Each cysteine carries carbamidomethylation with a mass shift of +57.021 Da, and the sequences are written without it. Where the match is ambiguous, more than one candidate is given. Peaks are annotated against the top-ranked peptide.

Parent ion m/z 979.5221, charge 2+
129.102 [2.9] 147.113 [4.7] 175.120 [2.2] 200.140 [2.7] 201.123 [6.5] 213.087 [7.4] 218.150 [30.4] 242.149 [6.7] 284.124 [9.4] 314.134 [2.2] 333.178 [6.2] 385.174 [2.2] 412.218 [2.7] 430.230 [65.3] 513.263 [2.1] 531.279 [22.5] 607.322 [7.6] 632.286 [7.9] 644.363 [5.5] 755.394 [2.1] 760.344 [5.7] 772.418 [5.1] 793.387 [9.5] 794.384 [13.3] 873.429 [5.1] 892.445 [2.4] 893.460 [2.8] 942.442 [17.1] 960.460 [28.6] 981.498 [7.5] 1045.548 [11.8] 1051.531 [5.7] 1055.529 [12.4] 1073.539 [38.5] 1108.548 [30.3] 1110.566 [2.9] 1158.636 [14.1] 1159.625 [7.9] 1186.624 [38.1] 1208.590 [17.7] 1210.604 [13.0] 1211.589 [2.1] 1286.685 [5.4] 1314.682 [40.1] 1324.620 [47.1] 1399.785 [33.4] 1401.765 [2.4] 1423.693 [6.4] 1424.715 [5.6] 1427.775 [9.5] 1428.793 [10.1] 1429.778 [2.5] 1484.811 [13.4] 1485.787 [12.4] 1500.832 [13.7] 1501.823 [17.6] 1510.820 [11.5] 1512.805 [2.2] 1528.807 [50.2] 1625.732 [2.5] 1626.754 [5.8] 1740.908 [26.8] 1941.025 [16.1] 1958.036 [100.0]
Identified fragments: 147.11: y1; 218.15: y2; 333.18: y3; 430.23: y4; 531.28: y5; 644.36: y6; 772.42: y7; 632.29: b5; 760.34: b6; 873.43: b7; 960.46: b8; 1073.54: b9; 1186.62: b10; 1314.68: b11; 1427.78: b12; 1528.81: b13; 1740.91: b15; 129.10: y1-H2O; 200.14: y2-H2O; 201.12: y2-NH3; 412.22: y4-H2O; 513.26: y5-H2O; 755.39: y7-NH3; 942.44: b8-H2O; 1055.53: b9-H2O; 1510.82: b13-H2O; 1045.55: a9; 1158.64: a10; 1286.69: a11; 1399.79: a12; 1500.83: a13; 1958.04: prec; 213.09: internal PD; 242.15: internal QL; 284.12: internal PDA; 314.13: internal TPD; 385.17: internal TPDA; 1501.82: a13 iso1
Candidate peptides: {"RQSMEQLSLIQITPDAK": 0.99}
PTMs: none; Mass error: -0.3 ppm; Intensity explained: 73%; Bonds covered: 12 of 16; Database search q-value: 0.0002; Residues the ladder does not order: R1-E5

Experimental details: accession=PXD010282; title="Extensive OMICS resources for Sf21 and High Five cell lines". The study covers Spodoptera frugiperda and Trichoplusia ni. Recorded for this sample: strain: High Five; material: cells; extract: tryptic peptides, high pH reversed-phase prefractionated; method: MaxQuant Andromeda peak list, HCD FTMS. The digest was prepared with trypsin. Where isotope peaks gave a fragment's charge, it was converted to its singly charged m/z.